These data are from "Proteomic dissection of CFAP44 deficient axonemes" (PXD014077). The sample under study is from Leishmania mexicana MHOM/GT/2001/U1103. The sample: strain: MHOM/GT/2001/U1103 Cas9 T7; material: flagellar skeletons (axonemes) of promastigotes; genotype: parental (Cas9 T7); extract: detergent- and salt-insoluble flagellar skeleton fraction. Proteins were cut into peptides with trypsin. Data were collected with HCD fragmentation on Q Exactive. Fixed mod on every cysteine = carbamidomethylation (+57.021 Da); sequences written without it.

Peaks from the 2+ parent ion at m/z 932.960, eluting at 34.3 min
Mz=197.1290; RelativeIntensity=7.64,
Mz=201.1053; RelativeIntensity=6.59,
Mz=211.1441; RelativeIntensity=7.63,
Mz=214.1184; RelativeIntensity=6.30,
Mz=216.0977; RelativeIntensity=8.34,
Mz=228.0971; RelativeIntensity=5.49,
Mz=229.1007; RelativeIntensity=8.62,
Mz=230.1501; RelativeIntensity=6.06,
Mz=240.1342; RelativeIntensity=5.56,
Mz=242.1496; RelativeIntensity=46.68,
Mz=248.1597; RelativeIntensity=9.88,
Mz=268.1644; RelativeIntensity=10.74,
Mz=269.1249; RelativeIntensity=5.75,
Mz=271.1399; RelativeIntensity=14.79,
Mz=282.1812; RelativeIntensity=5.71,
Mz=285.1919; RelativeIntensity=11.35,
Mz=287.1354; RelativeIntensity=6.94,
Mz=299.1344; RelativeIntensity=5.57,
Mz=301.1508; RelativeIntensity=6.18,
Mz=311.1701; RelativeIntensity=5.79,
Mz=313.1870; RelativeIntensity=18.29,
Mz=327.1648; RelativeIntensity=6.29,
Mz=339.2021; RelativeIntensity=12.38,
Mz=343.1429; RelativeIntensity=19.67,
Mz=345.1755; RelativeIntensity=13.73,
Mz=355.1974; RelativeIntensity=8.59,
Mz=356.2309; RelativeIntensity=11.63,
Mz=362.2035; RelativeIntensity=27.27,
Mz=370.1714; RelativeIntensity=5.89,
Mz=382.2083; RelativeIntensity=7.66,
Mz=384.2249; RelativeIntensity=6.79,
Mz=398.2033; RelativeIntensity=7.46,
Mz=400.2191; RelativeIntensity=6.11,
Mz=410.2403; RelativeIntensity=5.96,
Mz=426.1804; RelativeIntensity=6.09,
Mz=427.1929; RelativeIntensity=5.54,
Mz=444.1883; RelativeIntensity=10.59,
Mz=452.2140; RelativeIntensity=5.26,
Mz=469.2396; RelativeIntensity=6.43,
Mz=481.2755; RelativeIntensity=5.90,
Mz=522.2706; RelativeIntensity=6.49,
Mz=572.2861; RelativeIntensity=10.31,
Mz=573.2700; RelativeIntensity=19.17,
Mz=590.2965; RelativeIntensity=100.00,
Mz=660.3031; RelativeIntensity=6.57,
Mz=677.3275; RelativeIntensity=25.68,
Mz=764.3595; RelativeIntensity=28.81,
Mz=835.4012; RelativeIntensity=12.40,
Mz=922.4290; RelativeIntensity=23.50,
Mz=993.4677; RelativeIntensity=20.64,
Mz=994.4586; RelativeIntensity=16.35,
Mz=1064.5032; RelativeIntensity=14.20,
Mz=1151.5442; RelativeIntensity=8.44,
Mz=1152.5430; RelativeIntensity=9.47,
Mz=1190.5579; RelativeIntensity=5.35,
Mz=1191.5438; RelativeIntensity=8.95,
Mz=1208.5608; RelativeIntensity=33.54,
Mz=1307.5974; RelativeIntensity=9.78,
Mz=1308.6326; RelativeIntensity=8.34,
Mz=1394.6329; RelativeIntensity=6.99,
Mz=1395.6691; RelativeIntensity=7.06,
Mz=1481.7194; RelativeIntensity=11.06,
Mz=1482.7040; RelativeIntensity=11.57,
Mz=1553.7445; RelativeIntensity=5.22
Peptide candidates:
  GIAAASSVGSAASASSPMNTK, high
Mods: none
Formula: C75H129N23O30S
Theoretical neutral mass: 1863.8996 Da
Share of listed intensity explained: 68%
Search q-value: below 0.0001
Protein match: Flagellar protofilament ribbon protein-like protein (LMXM_10_1190, E9ANC9)
Residues: 18-38
Observed mass: 1863.905 Da
Order not shown by the fragments: G1-A3, S6-V8, P17-M18, T20-K21
Interpreted peaks:
201.1053 internal PM-28
214.1184 internal AAA
216.0977 internal NT
229.1007 internal PM
230.1501 y(2)-18
242.1496 b(3)
248.1597 y(2)
285.1919 a(4)
287.1354 internal GSAA
301.1508 internal AAAS
313.1870 b(4)
343.1429 internal PMN
345.1755 y(3)-17
356.2309 a(5)
362.2035 y(3)
384.2249 b(5)
444.1883 internal PMNT
572.2861 y(5)-18
573.2700 y(5)-17
590.2965 y(5)
660.3031 y(6)-17
677.3275 y(6)
764.3595 y(7)
835.4012 y(8)
922.4290 y(9)
993.4677 y(10)
1064.5032 y(11)
1151.5442 y(12)
1152.5430 y(12) iso1
1190.5579 y(13)-18
1208.5608 y(13)